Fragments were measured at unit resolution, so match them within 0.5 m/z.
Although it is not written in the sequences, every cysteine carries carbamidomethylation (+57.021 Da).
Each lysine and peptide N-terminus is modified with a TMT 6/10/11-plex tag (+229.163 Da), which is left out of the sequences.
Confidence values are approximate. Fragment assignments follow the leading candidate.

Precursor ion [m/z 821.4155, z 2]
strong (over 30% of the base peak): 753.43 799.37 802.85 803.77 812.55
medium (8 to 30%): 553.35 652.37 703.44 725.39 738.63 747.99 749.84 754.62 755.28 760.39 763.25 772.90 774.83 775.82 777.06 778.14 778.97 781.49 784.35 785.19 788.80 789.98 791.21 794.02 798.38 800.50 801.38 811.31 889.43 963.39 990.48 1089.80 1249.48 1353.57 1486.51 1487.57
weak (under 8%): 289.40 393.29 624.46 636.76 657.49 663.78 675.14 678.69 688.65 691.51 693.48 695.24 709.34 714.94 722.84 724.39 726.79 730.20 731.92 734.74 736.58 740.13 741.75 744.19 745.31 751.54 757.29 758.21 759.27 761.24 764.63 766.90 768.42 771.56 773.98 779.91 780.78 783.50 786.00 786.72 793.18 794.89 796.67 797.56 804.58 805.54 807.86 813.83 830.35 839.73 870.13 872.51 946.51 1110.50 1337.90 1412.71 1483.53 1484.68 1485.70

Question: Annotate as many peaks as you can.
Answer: 889.43 is y7 | 990.48 is y8 | 1249.48 is y10 | 393.29 is b1 | 553.35 is b2 | 652.37 is b3 | 753.43 is b4 | 963.39 is b6 | 1110.50 is b7 | 1353.57 is b9 | 624.46 is a3 | 725.39 is a4 | 812.55 is p-H2O++ | 754.62 is b4 isotope

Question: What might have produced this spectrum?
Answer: YCVTPIFNENR (confidence 99%)